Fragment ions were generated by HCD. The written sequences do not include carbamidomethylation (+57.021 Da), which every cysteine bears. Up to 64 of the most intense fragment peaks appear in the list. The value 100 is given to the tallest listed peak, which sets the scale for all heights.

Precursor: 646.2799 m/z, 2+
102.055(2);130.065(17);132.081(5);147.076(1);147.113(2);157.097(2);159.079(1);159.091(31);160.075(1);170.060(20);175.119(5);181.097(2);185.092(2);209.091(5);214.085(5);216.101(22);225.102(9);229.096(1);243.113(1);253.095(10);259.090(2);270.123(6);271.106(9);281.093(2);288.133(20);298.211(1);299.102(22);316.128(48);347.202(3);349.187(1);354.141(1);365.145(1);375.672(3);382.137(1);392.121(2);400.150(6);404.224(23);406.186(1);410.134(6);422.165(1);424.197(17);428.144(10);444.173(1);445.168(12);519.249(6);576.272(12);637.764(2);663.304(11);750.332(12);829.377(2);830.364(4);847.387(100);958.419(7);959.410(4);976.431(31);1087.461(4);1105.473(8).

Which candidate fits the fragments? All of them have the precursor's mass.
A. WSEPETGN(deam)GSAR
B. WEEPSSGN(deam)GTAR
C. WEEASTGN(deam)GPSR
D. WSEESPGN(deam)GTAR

B

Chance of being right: 0.99
Fragment matches: 102.055 (Imm-E); 157.097 (internal PS-CO); 159.091 (Imm-W); 175.119 (y1); 185.092 (internal PS); 259.090 (internal EE); 288.133 (a2); 316.128 (b2); 347.202 (y3); 375.672 (y8²⁺); 404.224 (y4); 424.197 (y9²⁺); 444.173 (internal PSSGN(deam)); 445.168 (b3); 519.249 (y5); 576.272 (y6); 637.764 (p-NH3²⁺); 663.304 (y7); 750.332 (y8); 829.377 (y9-H2O); 830.364 (y9-NH3); 847.387 (y9); 958.419 (y10-H2O); 959.410 (y10-NH3); 976.431 (y10); 1087.461 (y11-H2O); 1105.473 (y11)